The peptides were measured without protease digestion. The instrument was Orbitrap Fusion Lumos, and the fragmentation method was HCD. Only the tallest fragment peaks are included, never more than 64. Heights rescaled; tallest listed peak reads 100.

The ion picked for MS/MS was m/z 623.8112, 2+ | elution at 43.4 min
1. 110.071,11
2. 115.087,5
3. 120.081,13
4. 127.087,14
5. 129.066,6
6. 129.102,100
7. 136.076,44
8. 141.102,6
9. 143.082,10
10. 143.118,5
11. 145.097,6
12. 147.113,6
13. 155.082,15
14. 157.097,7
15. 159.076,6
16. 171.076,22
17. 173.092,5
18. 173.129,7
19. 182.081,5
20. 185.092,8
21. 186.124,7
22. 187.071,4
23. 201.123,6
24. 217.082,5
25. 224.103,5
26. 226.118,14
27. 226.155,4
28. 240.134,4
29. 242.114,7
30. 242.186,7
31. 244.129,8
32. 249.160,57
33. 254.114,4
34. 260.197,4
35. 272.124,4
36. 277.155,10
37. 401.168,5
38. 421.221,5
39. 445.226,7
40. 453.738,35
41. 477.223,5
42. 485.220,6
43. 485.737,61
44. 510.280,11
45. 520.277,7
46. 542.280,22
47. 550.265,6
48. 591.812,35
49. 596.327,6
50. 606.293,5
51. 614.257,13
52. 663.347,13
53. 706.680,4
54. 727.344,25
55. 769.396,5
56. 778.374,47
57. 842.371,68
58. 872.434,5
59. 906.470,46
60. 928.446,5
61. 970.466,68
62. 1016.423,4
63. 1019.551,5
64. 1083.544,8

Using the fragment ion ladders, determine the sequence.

Charge 2+ and m/z 623.8112 put the neutral mass of the precursor at 1245.608 Da.

y ions in order from the C-terminus, measured from water plus a proton (19.018):
y1 182.081: +163.063 = Y
y3 485.220: +303.139 = a mass that would fit M(+15.99) + R
y4 614.257: +129.037 = E
y5 727.344: +113.087 = L/I
y6 842.371: +115.027 = D
y7 970.466: +128.095 = K
y8 1083.544: +113.078 = L/I
From the end of the y ladder to the whole peptide (MH+): 163.07 = Y

b series, read from the N-terminus, beginning at a proton (1.007):
b2 277.155: +276.148 = a mass that would fit L/I + Y
b4 520.277: +243.122 = a mass that would fit D + K, or R + S

Result: YLKDLE[303.139 Da]Y, incomplete where a mass is shown. Leu and Ile weigh the same, so both are written L.

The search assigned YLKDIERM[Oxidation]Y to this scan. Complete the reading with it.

303.139 = RM[Oxidation] (calculated 303.137)
Whole peptide: calculated 1245.606 Da, measured 1245.608.

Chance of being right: 99%
What each peak is: y(1) at 182.081, y(3) at 485.220, y(4) at 614.257, y(5) at 727.344, y(6) at 842.371, y(7) at 970.466, y(7)(2+) at 485.737, y(8) at 1083.544, y(8)(2+) at 542.280, b(2) at 277.155, b(4) at 520.277, y(3)-64 at 421.221, y(4)-64 at 550.265, y(5)-64 at 663.347, y(6)-64 at 778.374, y(7)-64 at 906.470, y(7)-64(2+) at 453.738, y(7)-17(2+) at 477.223, y(8)-64 at 1019.551, y(8)-64(2+) at 510.280, a(2) at 249.160, precursor-64(2+) at 591.812, int(LK) at 242.186, int(KD) at 244.129, imm Y at 136.076